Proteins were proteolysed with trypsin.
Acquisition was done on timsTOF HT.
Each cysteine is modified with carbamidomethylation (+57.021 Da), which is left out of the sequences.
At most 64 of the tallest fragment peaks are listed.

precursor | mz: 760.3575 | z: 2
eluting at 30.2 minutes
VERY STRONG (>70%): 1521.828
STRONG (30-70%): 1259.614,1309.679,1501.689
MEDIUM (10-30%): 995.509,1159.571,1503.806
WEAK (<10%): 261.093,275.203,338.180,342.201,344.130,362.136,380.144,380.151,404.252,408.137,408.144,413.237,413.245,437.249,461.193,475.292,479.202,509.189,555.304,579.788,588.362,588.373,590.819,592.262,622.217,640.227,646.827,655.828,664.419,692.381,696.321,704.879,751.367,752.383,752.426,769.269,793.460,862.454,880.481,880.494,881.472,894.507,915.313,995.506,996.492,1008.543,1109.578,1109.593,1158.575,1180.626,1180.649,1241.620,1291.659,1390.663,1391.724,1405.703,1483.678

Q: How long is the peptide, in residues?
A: Length: 12 residues.

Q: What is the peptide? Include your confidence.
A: EMTYDEYLAEKK
Probability: 0.99
Not ruled out: -

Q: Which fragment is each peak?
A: {"y10": 1259.61, "y9 iso1": 1159.57, "y11": 1390.66, "y4": 475.29, "y5": 588.37, "y9": 1158.58, "y7": 880.48, "b3": 362.14, "y10-H2O": 1241.62, "y3": 404.25, "y9 2+": 579.79, "int. TYD": 380.14, "b5-H2O": 622.22, "y2": 275.20, "b5": 640.23, "y7-H2O": 862.45, "int. YDE": 408.14, "b2": 261.09, "b3-H2O": 344.13, "y8": 995.51, "int. TYDE": 509.19, "b6": 769.27}

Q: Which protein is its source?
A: Probable ATP-binding protein YbiT (D1631_01175, A0A3M7LGC0), residues 519 to 530.

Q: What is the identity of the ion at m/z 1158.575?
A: m/z 1158.575, ion y9, the last 9 residues (YDEYLAEKK), charge 1+.